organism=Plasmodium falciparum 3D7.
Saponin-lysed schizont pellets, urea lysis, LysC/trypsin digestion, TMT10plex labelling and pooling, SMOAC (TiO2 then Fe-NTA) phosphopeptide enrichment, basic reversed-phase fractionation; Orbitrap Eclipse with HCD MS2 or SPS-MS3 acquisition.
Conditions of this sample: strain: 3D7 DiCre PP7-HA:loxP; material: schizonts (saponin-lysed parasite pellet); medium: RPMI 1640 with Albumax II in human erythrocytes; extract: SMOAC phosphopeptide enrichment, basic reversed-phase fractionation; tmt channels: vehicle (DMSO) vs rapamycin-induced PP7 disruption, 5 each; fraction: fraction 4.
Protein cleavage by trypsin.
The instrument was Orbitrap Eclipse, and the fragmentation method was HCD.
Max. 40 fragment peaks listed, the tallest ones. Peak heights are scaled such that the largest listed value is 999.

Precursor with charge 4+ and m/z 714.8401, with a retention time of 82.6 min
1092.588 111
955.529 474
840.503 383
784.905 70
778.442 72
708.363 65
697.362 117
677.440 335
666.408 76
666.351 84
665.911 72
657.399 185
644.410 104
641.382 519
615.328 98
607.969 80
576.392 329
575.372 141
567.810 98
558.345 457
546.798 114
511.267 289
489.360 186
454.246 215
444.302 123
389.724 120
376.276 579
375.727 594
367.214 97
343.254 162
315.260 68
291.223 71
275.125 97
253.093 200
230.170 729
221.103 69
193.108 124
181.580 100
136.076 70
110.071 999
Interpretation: [+229.1629]-LTNT[+79.9663]HENLLS[+79.9663]DHHDYTSLK[+229.1629]
Match confidence: 99%
Share of listed intensity explained: 77%
Backbone bonds with an ion: 11 of 18
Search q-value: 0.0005
Organism: Plasmodium falciparum
Residues whose order the peaks leave open: T4-D11
Annotation:
110.071: Imm-H
230.170: intact tag
376.276: y1
641.382: b4-98
955.529: y6
558.345: b3
840.503: y5
677.440: y4
576.392: y3
511.267: b7-98^2
454.246: b6-98^2
253.093: internal DH
489.360: y2
343.254: b1
444.302: b2
389.724: b5-98^2
546.798: y7^2
1092.588: y7
567.810: b8-98^2
615.328: y8^2
275.125: internal HH
778.442: b5-98
136.076: Imm-Y
315.260: a1